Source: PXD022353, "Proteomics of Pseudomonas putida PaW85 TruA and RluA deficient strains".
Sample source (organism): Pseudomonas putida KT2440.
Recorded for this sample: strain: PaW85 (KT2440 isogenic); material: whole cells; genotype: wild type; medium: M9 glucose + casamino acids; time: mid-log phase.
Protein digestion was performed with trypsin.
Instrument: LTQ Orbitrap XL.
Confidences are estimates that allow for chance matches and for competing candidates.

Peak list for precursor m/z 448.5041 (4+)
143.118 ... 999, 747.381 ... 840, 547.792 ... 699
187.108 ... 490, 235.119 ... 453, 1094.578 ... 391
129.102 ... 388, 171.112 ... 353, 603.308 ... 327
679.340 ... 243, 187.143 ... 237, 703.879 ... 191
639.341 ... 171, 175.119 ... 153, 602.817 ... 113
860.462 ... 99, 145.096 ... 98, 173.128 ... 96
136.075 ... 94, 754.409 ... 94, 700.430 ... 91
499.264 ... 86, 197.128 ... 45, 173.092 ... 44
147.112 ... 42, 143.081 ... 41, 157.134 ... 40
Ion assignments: 175.119 is y1 +R; 747.381 is y6; 860.462 is y7 +L; 499.264 is y8 2+ +H; 1094.578 is y9 +P; 547.792 is y9 2+; 703.879 is y12 2+ +AIQ; 754.409 is y13 2+ +T; 171.112 is b2 +AV; 602.817 is y10-H2O 2+; 603.308 is y10-NH3 2+; 143.118 is a2; 145.096 is internal TA-CO; 173.092 is internal TA; 235.119 is internal PH
Proposed sequence: AVLTAIQPHLPESMKR
Confidence in the match: secure
PTMs: none
Chemical formula: C79H135N23O22S
Backbone bonds with an ion: 8 of 15
Taxon: Pseudomonas putida